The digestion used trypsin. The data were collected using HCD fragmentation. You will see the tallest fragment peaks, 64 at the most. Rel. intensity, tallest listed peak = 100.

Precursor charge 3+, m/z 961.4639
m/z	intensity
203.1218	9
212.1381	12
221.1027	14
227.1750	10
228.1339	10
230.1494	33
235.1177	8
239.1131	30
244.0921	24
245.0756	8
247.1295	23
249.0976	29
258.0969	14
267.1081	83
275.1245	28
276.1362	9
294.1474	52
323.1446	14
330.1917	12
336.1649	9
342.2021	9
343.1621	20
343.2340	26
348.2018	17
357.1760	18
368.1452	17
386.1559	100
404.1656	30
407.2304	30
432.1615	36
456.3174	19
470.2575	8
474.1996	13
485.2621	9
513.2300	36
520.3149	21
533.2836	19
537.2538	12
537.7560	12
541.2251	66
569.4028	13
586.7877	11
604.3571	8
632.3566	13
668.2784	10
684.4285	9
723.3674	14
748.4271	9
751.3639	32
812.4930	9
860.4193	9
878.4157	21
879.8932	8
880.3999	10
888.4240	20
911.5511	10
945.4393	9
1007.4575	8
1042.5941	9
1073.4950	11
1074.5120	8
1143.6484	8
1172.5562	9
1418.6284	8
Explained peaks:
294.1474,y2
407.2304,y3
520.3149,y4
748.4271,y6
267.1081,b2
404.1656,b3
541.2251,b4
751.3639,b6
888.4240,b7
945.4393,b8
1073.4950,b9
537.2538,b9^2
1172.5562,b10
586.7877,b10^2
1418.6284,b12
230.1494,y2-CH4SO
276.1362,y2-H2O
343.2340,y3-CH4SO
456.3174,y4-CH4SO
569.4028,y5-CH4SO
684.4285,y6-CH4SO
911.5511,y8-CH4SO
1042.5941,y9-CH4SO
1143.6484,y10-CH4SO
249.0976,b2-H2O
386.1559,b3-H2O
879.8932,b15-H2O^2
239.1131,a2
513.2300,a4
723.3674,a6
860.4193,a7
227.1750,IL internal
228.1339,QV internal
235.1177,HP internal
244.0921,QD internal
245.0756,DE internal
247.1295,HH-CO internal
275.1245,HH internal
323.1446,HGQ internal
342.2021,DIL internal
343.1621,VQD internal
348.2018,HPL internal
357.1760,QDI internal
470.2575,QDIL internal
474.1996,QVMD internal
485.2621,HHPL internal
533.2836,PLHGQ internal
537.7560,b9^2+i
880.3999,b15-H2O^2+i
Call: HEHHPLHGQVMDEQTMVQDILLM[+15.9949]K - 99%
Mods: oxidation on M23
Chemical formula: C123H196N36O38S3
Calculated monoisotopic mass: 2881.3673 Da
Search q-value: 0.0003
Precursor neutral mass: 2881.370 Da